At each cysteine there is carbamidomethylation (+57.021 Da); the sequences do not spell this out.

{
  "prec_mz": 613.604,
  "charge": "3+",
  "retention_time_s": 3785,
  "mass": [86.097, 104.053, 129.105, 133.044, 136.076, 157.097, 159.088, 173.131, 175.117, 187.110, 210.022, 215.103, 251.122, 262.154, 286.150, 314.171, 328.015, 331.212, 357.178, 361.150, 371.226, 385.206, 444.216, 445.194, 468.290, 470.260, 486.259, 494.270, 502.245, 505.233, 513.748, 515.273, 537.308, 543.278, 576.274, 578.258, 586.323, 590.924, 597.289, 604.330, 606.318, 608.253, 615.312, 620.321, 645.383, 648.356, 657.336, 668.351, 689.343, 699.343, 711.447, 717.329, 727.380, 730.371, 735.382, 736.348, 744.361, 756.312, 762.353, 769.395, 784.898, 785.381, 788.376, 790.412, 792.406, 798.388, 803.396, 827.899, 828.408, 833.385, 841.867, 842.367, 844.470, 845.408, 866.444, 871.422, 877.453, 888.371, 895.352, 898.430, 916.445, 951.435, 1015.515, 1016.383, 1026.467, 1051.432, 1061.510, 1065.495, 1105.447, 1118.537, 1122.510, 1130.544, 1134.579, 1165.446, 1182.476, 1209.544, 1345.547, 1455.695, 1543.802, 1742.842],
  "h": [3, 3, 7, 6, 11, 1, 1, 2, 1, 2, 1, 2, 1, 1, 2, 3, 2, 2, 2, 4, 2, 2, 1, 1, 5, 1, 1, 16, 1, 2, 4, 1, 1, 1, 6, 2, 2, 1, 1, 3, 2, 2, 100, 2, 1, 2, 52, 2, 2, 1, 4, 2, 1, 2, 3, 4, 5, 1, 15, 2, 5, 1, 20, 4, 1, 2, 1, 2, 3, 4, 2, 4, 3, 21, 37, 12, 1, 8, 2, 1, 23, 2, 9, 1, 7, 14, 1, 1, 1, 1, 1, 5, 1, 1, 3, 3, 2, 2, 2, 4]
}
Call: GVSAEDASGNYMYYGVR (99%)
Monoisotopic mass: 1837.7941 Da
Matched intensity: 29%
Order taken from the database: G1-V2, S3-E5, D6-A7, G15-V16
Peak identities: 175.117 y(1); 331.212 y(3); 494.270 y(4); 657.336 y(5); 788.376 y(6); 951.435 y(7); 1065.495 y(8); 1122.510 y(9); 1209.544 y(10); 841.867 y(15)²⁺; 157.097 b(2); 444.216 b(5); 888.371 b(10); 1051.432 b(11); 1182.476 b(12); 1345.547 b(13); 756.312 b(9)-H2O; 1165.446 b(12)-NH3; 129.105 a(2); 104.053 Imm-M; 136.076 Imm-Y; 842.367 y(15)²⁺ isotope

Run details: The sample analysed here came from Pseudomonas fluorescens. Sample conditions: material: cells; medium: BHI broth; time: 24 h growth; extract: whole-cell lysate, tryptic digest. The digest was prepared with trypsin. The measurements were made on TripleTOF 6600.